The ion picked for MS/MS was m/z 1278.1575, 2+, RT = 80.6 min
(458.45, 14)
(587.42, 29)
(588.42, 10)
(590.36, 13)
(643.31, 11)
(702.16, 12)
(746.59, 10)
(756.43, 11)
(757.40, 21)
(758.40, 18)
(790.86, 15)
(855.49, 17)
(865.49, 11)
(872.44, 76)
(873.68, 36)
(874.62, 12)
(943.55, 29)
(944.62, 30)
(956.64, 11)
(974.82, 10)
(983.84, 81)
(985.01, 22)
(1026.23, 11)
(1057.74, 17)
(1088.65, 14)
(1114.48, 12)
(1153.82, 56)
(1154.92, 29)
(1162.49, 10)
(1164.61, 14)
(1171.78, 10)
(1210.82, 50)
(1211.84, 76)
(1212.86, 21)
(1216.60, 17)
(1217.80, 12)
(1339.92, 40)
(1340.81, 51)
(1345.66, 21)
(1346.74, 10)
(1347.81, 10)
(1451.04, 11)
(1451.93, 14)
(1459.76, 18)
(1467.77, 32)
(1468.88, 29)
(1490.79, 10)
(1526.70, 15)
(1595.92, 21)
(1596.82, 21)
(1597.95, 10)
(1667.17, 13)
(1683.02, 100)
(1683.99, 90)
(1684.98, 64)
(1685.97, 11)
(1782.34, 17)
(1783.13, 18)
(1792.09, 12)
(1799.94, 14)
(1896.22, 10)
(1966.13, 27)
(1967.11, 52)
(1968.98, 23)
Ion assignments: 458.45 y4 | 587.42 y5 +E | 757.40 y7 +AV | 872.44 y8 +D | 943.55 y9 +A | 1153.82 y11 +PL | 1210.82 y12 +G | 1339.92 y13 +E | 1467.77 y14 +Q | 1595.92 y15 +Q | 1683.02 y16 +S | 1966.13 y19 +PSV | 983.84 y19^2 | 590.36 b5 | 1088.65 b10 | 1216.60 b11 +Q | 1345.66 b12 +E | 1968.98 b19 | 1211.84 y23-H2O^2 | 756.43 b7-H2O | 746.59 a7 | 855.49 b8-H2O or y8-NH3 | 588.42 y5+i | 1154.92 y11+i | 1217.80 b11+i | 1346.74 b12+i | 1468.88 y14+i | 1596.82 y15+i
Leading candidate: DLVDFPSVSQQEGPLADAVEAVLR
Match probability: 99%
Modifications: none; Theoretical neutral mass: 2554.2915 Da; Precursor mass error: +3.5 ppm; Intensity explained: 55%; Bonds covered: 12 of 23; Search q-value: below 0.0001; Protein: Succinyl-diaminopimelate desuccinylase (H641_07572, U1GFT1); Position in protein: 22-45; Organism: Cutibacterium granulosum; Neutral mass: 2554.300 Da; Residues the ladder does not order: D1-F5, P6-V8, P14-L15, A18-V19, A21-R24

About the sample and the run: Sample: Cutibacterium granulosum DSM 20700. The digestion used trypsin. Setup: Orbitrap Fusion Lumos, CID. Fragment masses are of low resolution, good to about 0.5 m/z.